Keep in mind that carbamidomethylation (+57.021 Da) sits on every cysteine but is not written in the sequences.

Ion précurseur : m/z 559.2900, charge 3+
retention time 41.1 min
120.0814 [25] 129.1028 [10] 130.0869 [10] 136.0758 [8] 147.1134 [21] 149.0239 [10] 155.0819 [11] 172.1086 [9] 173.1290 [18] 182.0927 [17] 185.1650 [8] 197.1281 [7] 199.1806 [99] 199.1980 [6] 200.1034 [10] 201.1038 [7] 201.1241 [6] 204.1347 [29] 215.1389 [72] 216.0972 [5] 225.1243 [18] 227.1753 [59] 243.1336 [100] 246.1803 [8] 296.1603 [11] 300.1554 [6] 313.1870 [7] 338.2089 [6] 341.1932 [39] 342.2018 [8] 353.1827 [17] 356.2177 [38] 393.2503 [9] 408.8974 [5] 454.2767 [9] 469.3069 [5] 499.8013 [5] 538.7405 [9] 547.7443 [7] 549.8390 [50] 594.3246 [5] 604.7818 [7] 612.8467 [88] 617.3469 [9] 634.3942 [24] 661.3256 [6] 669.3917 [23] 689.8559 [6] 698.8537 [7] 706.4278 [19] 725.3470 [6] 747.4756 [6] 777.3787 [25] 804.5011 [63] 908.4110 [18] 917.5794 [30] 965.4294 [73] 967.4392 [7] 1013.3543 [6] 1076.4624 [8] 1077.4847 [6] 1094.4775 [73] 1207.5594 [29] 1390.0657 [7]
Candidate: ILEIIEGMCYLHGK
Estimated probability: 0.99
Mods: only the fixed ones; Calculated monoisotopic mass: 1674.8473 Da; Intensity explained: 58%; Bonds covered: 12 of 13; Taxon: Homo sapiens; Order taken from the database: none
What each peak is:
120.0814 [25](?) 129.1028 [10](y1-H2O) 130.0869 [10](y1-NH3) 136.0758 [8](Imm-Y) 147.1134 [21](y1) 149.0239 [10](?) 155.0819 [11](?) 172.1086 [9](?) 173.1290 [18](?) 182.0927 [17](?) 185.1650 [8](?) 197.1281 [7](?) 199.1806 [99](a2) 199.1980 [6](?) 200.1034 [10](?) 201.1038 [7](?) 201.1241 [6](?) 204.1347 [29](y2) 215.1389 [72](int(LE-CO)) 216.0972 [5](?) 225.1243 [18](int(LE-H2O)) 227.1753 [59](b2) 243.1336 [100](int(LE)) 246.1803 [8](?) 296.1603 [11](?) 300.1554 [6](int(IEG)) 313.1870 [7](?) 338.2089 [6](b3-H2O) 341.1932 [39](y3) 342.2018 [8](?) 353.1827 [17](?) 356.2177 [38](b3) 393.2503 [9](?) 408.8974 [5](?) 454.2767 [9](y4) 469.3069 [5](b4) 499.8013 [5](?) 538.7405 [9](y9-H2O++) 547.7443 [7](y9++) 549.8390 [50](?) 594.3246 [5](?) 604.7818 [7](?) 612.8467 [88](?) 617.3469 [9](y5) 634.3942 [24](?) 661.3256 [6](?) 669.3917 [23](?) 689.8559 [6](?) 698.8537 [7](?) 706.4278 [19](?) 725.3470 [6](y12++) 747.4756 [6](?) 777.3787 [25](y6) 804.5011 [63](?) 908.4110 [18](y7) 917.5794 [30](?) 965.4294 [73](y8) 967.4392 [7](?) 1013.3543 [6](?) 1076.4624 [8](y9-H2O) 1077.4847 [6](?) 1094.4775 [73](y9) 1207.5594 [29](y10) 1390.0657 [7](?)

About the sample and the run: The specimen is from Homo sapiens. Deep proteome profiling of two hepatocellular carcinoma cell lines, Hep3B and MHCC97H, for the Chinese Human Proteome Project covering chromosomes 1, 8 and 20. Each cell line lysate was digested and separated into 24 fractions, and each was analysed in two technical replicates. The sample: run type: fraction series; strain: Hep3B; material: cells; health: hepatocellular carcinoma; method: Q Exactive, data-dependent LC-MS/MS; fraction: fraction 17. For these spectra the fragmentation method was HCD.